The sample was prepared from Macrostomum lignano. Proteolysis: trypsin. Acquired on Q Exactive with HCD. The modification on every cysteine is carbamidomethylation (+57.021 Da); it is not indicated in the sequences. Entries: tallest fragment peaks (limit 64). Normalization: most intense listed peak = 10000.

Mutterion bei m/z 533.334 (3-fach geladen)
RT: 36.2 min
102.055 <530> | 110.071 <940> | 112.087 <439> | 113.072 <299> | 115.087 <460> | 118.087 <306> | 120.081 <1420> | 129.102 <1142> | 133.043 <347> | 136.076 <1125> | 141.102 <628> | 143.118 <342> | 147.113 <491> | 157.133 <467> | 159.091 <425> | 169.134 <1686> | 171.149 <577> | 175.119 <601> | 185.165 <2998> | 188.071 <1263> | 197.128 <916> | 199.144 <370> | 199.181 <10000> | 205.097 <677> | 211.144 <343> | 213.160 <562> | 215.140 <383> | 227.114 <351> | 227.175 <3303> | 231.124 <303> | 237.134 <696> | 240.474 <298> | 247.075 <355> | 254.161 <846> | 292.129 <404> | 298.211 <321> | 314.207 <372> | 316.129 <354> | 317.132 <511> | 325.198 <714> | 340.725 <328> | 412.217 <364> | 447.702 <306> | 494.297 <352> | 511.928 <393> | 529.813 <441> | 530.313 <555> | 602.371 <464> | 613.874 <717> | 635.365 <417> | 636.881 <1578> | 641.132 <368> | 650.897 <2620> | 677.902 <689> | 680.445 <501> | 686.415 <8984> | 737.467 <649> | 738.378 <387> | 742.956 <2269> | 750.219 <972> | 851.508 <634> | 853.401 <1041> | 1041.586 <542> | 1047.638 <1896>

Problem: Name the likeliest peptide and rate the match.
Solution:
* LIAPRPVNGPLRPVV [very strong]

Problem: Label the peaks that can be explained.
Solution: 118.09 [y(1) +V], 314.21 [y(3) +PV], 680.45 [y(6) +PLR], 340.73 [y(6)(2+)], 737.47 [y(7) +G], 851.51 [y(8) +N], 1047.64 [y(10) +PV], 602.37 [y(11)(2+) +R], 650.90 [y(12)(2+) +P], 686.42 [y(13)(2+) +A], 742.96 [y(14)(2+) +I], 227.18 [b(2) +LI], 298.21 [b(3) +A], 199.14 [y(2)-H2O], 677.90 [y(13)-NH3(2+)], 199.18 [a(2)], 169.13 [int(PV-CO)], 197.13 [int(PV)], 211.14 [int(PL)], 254.16 [int(PR)], 325.20 [int(APR)], 112.09 [imm(R-NH3)]

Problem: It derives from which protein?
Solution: 60S ribosomal protein L13 (BOX15_Mlig006280g1, A0A267FI49), residues 47 to 61.

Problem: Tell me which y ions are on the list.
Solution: y1, y3, y6, y7, y8, y10, y11, y12, y13 and y14.

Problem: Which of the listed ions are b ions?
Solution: b2 and b3.